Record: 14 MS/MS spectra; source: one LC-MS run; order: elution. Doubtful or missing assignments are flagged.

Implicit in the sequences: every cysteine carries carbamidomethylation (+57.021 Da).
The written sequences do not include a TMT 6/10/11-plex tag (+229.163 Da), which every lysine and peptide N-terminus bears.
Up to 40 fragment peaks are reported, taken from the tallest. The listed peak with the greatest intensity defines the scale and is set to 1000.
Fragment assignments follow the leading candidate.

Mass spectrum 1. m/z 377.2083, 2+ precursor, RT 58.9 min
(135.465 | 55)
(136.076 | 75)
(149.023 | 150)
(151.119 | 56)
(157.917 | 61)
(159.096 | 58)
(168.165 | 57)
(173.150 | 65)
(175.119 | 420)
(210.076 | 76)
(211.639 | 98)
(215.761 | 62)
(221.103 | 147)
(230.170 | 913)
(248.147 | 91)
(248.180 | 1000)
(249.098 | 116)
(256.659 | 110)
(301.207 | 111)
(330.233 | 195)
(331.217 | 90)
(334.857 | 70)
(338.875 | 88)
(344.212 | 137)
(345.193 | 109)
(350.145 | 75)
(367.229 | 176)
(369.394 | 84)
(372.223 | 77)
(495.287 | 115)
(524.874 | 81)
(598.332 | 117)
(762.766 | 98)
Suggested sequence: no reliable match

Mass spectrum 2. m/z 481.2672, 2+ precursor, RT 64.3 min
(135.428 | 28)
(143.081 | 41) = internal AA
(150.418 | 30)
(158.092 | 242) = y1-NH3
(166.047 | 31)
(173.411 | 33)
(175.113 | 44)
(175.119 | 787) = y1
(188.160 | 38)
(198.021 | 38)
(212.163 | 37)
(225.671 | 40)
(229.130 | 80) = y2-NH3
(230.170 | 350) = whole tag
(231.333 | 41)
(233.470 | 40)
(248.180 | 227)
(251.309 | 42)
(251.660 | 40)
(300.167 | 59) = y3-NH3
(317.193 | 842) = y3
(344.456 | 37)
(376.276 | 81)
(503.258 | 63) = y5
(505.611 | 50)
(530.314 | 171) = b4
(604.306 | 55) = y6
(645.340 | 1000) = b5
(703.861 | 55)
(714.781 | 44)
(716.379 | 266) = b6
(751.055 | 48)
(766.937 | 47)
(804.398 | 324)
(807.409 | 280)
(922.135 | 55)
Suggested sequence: GATADAAR [high]

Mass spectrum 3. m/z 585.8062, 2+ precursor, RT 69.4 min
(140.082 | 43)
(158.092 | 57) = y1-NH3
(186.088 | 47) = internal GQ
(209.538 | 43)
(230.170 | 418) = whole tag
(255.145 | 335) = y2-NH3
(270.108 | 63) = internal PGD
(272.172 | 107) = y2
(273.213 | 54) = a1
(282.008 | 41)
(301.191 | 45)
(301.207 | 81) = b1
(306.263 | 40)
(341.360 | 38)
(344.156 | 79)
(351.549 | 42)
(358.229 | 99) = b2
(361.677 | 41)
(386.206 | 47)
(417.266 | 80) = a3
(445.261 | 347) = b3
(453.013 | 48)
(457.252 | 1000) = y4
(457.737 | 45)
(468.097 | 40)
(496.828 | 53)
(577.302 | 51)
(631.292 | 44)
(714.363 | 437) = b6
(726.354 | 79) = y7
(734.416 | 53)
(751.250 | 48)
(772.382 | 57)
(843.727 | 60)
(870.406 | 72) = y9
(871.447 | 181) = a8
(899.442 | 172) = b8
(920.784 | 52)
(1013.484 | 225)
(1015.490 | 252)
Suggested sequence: AGSPGDGQPR [moderate]

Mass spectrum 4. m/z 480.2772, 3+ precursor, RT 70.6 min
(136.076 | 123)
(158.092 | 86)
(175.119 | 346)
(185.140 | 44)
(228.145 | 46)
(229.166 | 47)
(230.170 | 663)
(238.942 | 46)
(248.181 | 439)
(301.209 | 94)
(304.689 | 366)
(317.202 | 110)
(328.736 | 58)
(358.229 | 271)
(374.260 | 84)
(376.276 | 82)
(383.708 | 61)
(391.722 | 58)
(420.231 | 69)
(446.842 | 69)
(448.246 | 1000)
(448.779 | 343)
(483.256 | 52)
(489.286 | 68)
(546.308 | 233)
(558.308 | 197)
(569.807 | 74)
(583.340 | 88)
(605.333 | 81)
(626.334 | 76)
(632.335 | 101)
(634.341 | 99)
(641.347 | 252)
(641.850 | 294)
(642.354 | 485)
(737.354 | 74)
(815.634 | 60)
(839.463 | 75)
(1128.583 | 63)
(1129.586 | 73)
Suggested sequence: unknown

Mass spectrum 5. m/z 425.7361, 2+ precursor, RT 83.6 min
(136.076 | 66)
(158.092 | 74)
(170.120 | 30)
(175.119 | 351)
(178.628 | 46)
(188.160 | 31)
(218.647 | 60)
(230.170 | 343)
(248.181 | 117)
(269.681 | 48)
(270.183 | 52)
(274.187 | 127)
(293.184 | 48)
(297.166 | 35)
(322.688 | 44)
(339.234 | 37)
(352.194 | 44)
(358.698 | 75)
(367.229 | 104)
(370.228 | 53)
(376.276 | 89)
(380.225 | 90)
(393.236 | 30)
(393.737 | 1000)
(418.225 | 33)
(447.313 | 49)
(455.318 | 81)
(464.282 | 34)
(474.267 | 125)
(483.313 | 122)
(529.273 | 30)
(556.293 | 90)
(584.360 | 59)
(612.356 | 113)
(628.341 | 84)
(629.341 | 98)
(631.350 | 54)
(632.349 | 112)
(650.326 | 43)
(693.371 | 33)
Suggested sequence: none found

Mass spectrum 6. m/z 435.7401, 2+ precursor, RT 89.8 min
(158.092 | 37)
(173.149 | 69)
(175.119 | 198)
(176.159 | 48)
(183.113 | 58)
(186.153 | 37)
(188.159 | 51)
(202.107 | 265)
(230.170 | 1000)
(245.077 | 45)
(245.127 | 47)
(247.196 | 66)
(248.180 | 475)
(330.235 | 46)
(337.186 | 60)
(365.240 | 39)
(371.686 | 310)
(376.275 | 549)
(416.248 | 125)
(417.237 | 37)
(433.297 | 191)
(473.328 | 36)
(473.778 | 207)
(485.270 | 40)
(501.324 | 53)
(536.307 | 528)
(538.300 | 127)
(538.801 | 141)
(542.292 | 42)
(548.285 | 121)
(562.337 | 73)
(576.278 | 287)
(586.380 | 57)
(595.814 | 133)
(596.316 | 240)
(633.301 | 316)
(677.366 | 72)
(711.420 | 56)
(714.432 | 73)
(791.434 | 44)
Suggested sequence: no confident match

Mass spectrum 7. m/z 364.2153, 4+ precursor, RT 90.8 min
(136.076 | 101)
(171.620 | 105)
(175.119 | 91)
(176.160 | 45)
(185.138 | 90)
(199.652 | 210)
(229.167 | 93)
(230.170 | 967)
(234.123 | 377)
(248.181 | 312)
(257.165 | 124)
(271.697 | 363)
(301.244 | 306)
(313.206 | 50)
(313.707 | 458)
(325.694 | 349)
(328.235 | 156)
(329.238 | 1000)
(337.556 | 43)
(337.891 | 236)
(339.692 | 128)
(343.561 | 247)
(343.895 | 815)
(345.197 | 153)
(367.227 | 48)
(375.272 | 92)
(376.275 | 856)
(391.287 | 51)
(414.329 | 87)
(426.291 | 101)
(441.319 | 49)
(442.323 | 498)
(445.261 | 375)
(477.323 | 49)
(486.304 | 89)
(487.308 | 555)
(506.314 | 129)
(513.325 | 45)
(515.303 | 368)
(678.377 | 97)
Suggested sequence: not identified

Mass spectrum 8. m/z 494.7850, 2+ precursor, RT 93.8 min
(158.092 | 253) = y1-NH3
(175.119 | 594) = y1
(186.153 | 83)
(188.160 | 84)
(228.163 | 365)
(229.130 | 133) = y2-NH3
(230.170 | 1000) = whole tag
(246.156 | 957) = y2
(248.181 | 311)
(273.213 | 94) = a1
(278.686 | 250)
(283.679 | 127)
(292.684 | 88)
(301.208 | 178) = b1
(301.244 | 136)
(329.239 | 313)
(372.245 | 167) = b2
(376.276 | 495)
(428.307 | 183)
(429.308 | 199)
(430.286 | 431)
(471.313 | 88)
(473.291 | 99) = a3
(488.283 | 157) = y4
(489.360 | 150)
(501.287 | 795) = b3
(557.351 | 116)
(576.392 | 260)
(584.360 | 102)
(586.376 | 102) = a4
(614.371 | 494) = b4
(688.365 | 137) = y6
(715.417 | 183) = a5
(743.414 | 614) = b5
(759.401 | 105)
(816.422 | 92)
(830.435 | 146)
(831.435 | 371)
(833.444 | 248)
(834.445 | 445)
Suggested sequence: AAELEAR [high]

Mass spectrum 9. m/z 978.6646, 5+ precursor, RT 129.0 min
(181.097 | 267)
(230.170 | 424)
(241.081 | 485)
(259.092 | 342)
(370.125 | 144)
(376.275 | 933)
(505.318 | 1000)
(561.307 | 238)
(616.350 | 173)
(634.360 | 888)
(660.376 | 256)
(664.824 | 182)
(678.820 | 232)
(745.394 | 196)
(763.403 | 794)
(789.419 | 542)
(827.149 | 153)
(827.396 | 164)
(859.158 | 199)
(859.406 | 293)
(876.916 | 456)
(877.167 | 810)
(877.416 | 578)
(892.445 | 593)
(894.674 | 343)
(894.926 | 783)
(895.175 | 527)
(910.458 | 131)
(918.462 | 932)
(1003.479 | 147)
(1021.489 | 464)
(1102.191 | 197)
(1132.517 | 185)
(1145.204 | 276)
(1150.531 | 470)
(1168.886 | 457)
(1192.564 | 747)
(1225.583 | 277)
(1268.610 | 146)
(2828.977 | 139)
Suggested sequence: none found

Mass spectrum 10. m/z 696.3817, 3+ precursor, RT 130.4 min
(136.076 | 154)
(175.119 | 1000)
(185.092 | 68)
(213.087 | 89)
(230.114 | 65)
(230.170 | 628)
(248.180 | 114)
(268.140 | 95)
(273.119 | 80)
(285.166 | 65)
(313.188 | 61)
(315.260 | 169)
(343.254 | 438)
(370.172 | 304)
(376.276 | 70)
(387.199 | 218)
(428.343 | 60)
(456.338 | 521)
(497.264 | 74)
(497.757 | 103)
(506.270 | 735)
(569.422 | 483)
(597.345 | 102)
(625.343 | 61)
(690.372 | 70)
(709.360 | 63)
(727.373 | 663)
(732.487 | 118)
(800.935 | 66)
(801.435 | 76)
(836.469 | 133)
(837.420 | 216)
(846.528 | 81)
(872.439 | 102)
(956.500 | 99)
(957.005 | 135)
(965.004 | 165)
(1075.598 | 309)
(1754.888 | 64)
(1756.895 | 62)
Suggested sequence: unassigned

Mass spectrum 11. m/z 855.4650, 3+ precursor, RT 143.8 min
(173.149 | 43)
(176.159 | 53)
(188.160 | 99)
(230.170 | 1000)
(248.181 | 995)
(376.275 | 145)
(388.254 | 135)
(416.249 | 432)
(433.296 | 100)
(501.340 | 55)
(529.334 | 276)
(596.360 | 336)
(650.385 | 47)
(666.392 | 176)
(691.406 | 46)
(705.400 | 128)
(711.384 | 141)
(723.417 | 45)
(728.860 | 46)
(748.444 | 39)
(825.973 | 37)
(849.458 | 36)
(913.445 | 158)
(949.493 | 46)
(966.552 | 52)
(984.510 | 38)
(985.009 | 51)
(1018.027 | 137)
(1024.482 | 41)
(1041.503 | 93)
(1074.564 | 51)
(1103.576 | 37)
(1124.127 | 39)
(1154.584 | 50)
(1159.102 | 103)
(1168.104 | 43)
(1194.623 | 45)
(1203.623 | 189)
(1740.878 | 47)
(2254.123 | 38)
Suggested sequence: unidentified

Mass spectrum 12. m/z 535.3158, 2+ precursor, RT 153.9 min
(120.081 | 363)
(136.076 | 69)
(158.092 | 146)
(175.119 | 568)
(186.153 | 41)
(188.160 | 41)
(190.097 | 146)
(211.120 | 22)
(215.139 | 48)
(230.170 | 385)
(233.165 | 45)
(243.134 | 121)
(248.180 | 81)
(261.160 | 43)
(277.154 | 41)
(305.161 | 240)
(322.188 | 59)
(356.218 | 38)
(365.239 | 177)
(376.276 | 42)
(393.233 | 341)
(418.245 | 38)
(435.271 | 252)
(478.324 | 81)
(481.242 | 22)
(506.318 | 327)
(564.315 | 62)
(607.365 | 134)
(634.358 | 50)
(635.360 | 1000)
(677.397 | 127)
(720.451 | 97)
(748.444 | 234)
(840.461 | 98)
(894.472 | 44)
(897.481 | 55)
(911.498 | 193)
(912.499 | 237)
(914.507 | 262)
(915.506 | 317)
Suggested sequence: no reliable match

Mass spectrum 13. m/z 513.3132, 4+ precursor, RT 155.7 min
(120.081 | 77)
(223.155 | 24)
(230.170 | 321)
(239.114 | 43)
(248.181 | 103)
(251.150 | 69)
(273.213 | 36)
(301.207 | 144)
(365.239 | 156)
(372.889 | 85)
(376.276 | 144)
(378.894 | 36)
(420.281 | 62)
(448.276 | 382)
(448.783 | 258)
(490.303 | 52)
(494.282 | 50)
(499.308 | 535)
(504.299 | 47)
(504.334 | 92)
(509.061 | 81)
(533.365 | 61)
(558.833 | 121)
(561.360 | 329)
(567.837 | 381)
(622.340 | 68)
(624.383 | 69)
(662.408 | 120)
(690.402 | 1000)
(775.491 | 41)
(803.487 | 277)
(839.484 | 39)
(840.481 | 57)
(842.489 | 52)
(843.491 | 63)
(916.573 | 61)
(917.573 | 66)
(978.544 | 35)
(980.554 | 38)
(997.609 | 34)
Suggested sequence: unidentified

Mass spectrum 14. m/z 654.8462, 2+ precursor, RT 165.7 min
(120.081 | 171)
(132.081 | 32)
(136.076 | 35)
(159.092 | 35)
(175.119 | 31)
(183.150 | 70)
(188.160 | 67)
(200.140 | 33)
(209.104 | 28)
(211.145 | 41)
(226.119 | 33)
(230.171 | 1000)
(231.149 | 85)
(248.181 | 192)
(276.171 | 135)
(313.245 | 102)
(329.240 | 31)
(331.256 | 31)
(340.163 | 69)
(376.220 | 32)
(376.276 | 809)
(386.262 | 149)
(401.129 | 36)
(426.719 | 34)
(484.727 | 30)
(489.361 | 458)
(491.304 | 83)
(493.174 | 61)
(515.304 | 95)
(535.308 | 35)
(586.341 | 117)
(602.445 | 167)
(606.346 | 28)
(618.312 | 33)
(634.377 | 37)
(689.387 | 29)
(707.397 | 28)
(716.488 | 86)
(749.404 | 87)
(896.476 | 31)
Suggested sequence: unidentified

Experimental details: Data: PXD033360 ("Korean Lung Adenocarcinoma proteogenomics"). In terms of species, the sample is from Homo sapiens. Experimental condition: material: lung tissue; clinical group: never-smoker lung adenocarcinoma without EGFR or ALK alteration; extract: tryptic peptides, high-pH reversed-phase fraction, global proteome; fraction: 15. Enzymatic digestion was performed using trypsin. Acquisition details: instrument Q Exactive, fragmentation HCD.